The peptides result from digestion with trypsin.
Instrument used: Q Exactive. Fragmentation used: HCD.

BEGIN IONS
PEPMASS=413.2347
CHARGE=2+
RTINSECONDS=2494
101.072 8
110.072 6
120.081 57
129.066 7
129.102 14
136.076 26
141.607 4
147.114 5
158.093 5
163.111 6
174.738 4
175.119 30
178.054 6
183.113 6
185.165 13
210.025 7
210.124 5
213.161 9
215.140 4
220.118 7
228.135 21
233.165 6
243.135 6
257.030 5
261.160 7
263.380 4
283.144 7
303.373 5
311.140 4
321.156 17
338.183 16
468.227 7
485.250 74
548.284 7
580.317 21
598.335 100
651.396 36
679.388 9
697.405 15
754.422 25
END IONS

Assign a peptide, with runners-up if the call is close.
AGVIFYR
Estimated confidence: high, 99%

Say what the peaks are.
101.072 (a2), 120.081 (Imm-F), 129.066 (b2), 136.076 (Imm-Y), 158.093 (y1-NH3), 175.119 (y1), 185.165 (internal-VI-CO), 210.124 (b3-H2O), 213.161 (internal-VI), 228.135 (b3), 233.165 (internal-IF-CO), 261.160 (internal-IF), 283.144 (internal-FY-CO), 311.140 (internal-FY), 321.156 (y2-NH3), 338.183 (y2), 468.227 (y3-NH3), 485.250 (y3), 598.335 (y4), 697.405 (y5), 754.422 (y6)

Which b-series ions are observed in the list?
b2 and b3.

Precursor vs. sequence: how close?
The calculated m/z comes out at 413.2345, for an error of +0.5 ppm.

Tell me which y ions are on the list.
y1, y2, y3, y4, y5 and y6.

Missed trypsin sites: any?
None present.